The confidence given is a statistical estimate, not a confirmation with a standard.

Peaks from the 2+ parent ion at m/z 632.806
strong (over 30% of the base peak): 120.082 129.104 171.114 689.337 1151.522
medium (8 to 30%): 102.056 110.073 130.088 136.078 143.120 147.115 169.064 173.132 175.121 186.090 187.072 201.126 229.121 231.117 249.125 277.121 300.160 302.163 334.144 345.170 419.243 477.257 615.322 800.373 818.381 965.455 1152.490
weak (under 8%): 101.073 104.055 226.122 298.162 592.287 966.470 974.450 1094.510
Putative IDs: {"IGEFEPDGC(cam)LK": 0.99}
Modifications: carbamidomethylation on C9; Chemical formula: C55H85N13O19S; Explained intensity: 71%; Organism: Homo sapiens; Termini: one end was not made by the enzyme; Order not shown by the fragments: G8-L10
Explained peaks:
y1	147.115
y4	477.257
y5	592.287
y6	689.337
y6 2+	345.170
y7	818.381
y8	965.455
y9	1094.510
y10	1151.522
b2	171.114
b3	300.160
y1-H2O	129.104
y1-NH3	130.088
y7-H2O	800.373
a2	143.120
GE-H2O internal	169.064
GE internal	187.072
EF-CO internal	249.125
EF internal	277.121
GEF internal	334.144
imm E	102.056
imm F	120.082

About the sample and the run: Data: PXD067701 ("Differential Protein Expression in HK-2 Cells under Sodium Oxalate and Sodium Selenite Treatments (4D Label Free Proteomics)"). The sample was prepared from Homo sapiens. Sample conditions: strain: HK-2; material: cells. Protease for the digest: trypsin. MS instrument: Q Exactive | fragmentation: HCD.